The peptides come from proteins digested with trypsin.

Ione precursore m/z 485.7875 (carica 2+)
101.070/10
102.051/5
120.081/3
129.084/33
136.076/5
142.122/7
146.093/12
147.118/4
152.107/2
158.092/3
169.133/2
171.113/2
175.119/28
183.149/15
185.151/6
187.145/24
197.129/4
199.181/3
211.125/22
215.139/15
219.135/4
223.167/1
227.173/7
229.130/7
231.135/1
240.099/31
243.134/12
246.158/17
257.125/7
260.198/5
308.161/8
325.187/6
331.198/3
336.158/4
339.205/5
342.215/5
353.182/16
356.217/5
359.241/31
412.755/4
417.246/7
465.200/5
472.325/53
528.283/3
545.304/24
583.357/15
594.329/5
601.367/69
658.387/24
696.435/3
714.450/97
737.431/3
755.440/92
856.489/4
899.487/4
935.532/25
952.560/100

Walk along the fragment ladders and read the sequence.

The precursor ion at m/z 485.7875 carries charge 2+, so its neutral mass is 969.560 Da.

The y ions, taken from the C-terminus, build up from water plus a proton (19.018):
y1 175.119: +156.101 = R
y2 246.158: +71.039 = A
y3 359.241: +113.083 = L/I
y4 472.325: +113.084 = L/I
y5 601.367: +129.042 = E
y6 714.450: +113.083 = L/I
Mass difference, last y ion to MH+: 256.12 = possibly Q + Q

Partial sequence: <256.12>LELLAR. Any L could be I.

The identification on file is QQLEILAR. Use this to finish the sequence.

256.12: QQ, 256.117 by calculation
Calculated mass 969.561 Da; observed 969.560 Da.

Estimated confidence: 99%
Peak annotations: 101.070 = a1 | 158.092 = y1-NH3 | 175.119 = y1 | 199.181 = IL-CO internal | 215.139 = LE-CO internal | 227.173 = IL internal | 229.130 = a2 | 240.099 = b2-NH3 | 243.134 = LE internal | 246.158 = y2 | 257.125 = b2 | 342.215 = a3 | 353.182 = b3-NH3 | 356.217 = LEI internal | 359.241 = y3 | 412.755 = y7-H2O++ | 472.325 = y4 | 583.357 = y5-H2O | 594.329 = b5-H2O | 601.367 = y5 | 696.435 = y6-H2O | 714.450 = y6